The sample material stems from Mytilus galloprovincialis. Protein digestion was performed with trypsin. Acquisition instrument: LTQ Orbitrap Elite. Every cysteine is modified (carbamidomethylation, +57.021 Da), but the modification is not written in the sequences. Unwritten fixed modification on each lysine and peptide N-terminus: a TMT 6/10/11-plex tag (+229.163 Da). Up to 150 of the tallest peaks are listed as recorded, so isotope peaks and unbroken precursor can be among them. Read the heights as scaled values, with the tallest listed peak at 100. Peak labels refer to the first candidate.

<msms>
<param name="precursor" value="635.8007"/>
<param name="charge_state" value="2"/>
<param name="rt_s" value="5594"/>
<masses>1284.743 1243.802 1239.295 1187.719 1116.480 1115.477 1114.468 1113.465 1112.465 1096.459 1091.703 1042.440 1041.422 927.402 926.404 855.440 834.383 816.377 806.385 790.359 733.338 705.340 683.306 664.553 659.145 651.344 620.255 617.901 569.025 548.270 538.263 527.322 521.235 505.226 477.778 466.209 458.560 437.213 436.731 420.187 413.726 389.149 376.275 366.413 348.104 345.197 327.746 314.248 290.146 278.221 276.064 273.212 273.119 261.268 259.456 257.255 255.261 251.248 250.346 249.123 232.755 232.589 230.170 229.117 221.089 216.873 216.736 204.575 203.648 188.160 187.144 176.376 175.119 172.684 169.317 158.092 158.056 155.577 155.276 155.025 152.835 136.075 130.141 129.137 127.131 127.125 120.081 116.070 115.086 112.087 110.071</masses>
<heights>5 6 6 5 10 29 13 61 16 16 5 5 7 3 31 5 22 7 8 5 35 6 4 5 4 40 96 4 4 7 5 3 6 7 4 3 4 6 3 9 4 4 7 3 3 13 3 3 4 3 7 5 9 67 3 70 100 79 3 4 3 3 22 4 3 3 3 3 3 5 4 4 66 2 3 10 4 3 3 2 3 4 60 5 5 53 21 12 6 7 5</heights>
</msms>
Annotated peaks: b3 620.255 | y1 175.119 | reporter 130.141 | reporter 127.125 | y5 651.344 | b4 733.338 | y7 926.404 | b5 834.383 | cleaved tag 230.170 | immonium F 120.081 | b1 345.197 | y1-NH3 158.092 | y3-NH3 420.187 | y2-NH3 273.119 | a5 806.385 | b5-H2O 816.377 | b2 505.226 | immonium R-NH3 112.087 | y3 437.213 | a4 705.340 | y4-NH3 521.235 | reporter 129.137 | reporter 127.131 | y4 538.263 | y2 290.146 | internal CDL 389.149 | y7 iso1 927.402
Proposed peptide: DCDLTFDR - very strong
Error: +0.5 ppm; Intensity explained: 45%; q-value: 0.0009; From protein: Uncharacterized protein (MGAL_10B021685, A0A8B6E213); Residues: 388-395; Species: Mytilus galloprovincialis; Precursor neutral mass: 1269.587 Da; Order not fixed by the main ion series: none